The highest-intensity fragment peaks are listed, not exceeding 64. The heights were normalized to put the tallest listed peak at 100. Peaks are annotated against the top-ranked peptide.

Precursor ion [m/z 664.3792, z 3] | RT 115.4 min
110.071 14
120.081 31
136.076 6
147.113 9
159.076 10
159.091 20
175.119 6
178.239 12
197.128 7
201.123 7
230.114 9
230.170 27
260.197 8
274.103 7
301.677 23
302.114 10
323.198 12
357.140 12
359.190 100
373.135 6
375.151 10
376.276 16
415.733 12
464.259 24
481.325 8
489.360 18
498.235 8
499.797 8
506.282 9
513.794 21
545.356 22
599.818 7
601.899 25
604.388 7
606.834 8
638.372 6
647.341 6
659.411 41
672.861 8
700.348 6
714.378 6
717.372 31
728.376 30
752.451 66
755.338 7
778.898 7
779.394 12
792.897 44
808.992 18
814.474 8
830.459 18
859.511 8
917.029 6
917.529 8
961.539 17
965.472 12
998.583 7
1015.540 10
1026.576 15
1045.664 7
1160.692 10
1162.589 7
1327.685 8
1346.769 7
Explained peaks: y1 (376.276) | y2 (489.360) | y3 (604.388) | y4^2+ (481.325) | y5^2+ (545.356) | y6^2+ (601.899) | y7^2+ (659.411) | y8^2+ (752.451) | y9^2+ (808.992) | y10^2+ (859.511) | y11^2+ (917.029) | b2 (159.076) | b3 (274.103) | b4 (375.151) | b4-H2O (357.140) | imm. W (159.091) | tag ion (230.170) | y11^2+ 13C (917.529)
Shortlist:
#1 SADTLWDIQK[TMT6plex]DLK[TMT6plex] - confident
Formula: C84[13C]8H149N19[15N]2O27
Precursor mass error: +0.8 ppm
Bonds covered: 11 of 12
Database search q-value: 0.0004
Organism: Felis catus
Neutral mass: 1990.116 Da
Order not shown by the fragments: S1-A2

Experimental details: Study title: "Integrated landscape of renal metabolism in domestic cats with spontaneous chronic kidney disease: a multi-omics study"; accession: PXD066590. Source organism: Felis catus. Experimental condition: material: kidney medulla. The digestion used trypsin. The experiment used Orbitrap Fusion Lumos as its mass spectrometer.